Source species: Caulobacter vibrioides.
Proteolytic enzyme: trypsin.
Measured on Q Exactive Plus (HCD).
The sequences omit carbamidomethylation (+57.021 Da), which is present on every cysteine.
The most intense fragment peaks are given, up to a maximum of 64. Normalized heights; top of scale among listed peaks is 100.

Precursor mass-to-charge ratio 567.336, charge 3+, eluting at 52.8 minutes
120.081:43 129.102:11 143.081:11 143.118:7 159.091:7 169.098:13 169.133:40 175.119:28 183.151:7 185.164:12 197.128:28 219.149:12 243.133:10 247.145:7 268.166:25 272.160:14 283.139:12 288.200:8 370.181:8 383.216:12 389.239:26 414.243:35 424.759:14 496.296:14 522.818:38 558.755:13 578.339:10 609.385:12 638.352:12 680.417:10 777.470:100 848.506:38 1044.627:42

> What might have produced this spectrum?
AATGLLEPVAPALLAHR
Estimated confidence: 0.99
Other candidates: none in contention

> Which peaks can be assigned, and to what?
y1 175.12, y3 383.22, y4 496.30, y5 609.39, y6 680.42, y7 777.47, y7++ 389.24, y8 848.51, y8++ 424.76, y10 1044.63, y10++ 522.82, b2 143.08, y11-H2O++ 578.34, b4-H2O 283.14, b7-H2O 638.35, internal AP 169.10, internal PV-CO 169.13, internal PV 197.13, internal LE 243.13, internal PVA 268.17, internal TGL 272.16

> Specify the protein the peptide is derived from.
3-deoxy-D-manno-octulosonic acid transferase (CCNA_00304, A0A0H3C6H2), residues 21 to 37.